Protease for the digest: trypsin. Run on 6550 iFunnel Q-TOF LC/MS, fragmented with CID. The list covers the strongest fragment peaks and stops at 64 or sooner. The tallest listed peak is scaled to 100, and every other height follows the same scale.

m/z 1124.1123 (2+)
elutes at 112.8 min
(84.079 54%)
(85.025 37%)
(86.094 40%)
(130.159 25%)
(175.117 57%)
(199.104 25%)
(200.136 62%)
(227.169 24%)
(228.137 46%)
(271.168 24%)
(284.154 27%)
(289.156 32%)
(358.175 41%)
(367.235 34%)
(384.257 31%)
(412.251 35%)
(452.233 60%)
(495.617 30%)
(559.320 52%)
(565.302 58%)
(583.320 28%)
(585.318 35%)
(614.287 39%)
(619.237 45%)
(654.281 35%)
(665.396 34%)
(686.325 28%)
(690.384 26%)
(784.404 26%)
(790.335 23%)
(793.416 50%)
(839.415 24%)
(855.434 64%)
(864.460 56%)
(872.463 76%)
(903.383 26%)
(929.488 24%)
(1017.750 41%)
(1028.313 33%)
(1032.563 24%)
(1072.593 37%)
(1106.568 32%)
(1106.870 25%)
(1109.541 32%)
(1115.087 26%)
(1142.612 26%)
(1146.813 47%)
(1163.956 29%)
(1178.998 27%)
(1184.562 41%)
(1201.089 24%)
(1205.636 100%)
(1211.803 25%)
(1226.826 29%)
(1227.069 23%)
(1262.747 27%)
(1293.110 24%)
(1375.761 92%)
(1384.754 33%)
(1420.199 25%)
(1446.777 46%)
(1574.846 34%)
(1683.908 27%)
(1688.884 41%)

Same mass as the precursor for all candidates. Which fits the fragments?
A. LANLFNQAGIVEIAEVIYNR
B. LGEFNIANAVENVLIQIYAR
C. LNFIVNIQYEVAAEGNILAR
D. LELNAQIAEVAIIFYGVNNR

LANLFNQAGIVEIAEVIYNR, candidate A.

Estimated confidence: near certain, 99%
Assigned peaks: imm. L/I (86.094); y1 (175.117); y2 (289.156); a4 (384.257); b4 (412.251); y3 (452.233); b5 (559.320); y4 (565.302); b7-NH3 (784.404); y6 (793.416); b8-NH3 (855.434); y7 (864.460); b8 (872.463); b9 (929.488); y9 (1106.568); parent-H2O++ (1115.087); y10 (1205.636); y12 (1375.761); y13 (1446.777); y14 (1574.846); y15 (1688.884)